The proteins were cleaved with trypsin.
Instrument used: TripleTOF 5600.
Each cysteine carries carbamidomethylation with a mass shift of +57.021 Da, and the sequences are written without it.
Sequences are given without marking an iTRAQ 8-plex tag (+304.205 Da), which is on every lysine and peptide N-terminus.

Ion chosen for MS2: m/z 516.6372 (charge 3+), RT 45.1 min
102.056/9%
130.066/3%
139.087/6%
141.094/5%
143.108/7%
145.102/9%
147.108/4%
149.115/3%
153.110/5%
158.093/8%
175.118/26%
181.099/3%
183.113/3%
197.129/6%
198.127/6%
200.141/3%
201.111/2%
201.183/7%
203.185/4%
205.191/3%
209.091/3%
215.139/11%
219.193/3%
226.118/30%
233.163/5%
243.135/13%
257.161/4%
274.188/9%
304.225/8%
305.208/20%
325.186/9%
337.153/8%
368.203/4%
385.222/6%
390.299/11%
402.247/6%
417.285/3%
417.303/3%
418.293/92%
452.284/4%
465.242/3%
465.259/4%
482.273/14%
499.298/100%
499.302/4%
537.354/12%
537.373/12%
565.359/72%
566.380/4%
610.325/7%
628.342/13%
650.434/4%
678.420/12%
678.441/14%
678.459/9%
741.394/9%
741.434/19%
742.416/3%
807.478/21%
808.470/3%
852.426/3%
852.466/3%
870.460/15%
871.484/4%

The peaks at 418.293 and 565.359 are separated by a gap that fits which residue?
Between the peaks lies a gap of 147.066, matching phenylalanine (F), for which the residue mass is 147.068.

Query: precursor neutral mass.
1546.890 Da, i.e. (m/z − 1.00728) × 3.

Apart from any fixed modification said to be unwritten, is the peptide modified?
No modification to report.

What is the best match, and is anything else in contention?
LFLELEPQVR, 99%

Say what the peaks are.
499.298 is y4 | 418.293 is b1 | 565.359 is b2 | 226.118 is int PQ | 175.118 is y1 | 807.478 is b4 | 741.434 is y6 | 870.460 is y7 | 482.273 is y4-NH3 | 678.441 is b3 | 628.342 is y5 | 243.135 is int LE | 537.373 is a2 | 215.139 is int LE-CO | 390.299 is a1 | 274.188 is y2 | 325.186 is int PQV | 102.056 is immonium E | 158.093 is y1-NH3 | 610.325 is y5-H2O | 402.247 is y3 | 385.222 is y3-NH3 | 257.161 is y2-NH3 | 852.466 is y7-H2O

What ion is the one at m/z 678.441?
Assignment for m/z 678.441: b3, i.e. the first 3 residues (LFL), charge 1+.

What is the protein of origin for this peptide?
PCI domain-containing protein (GPS1, A0ABI7XVV1), residues 505 to 514.

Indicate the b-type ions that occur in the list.
b1, b2, b3 and b4.

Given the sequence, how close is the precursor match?
Referenced to the computed m/z of 516.6415, the error is -8.3 ppm.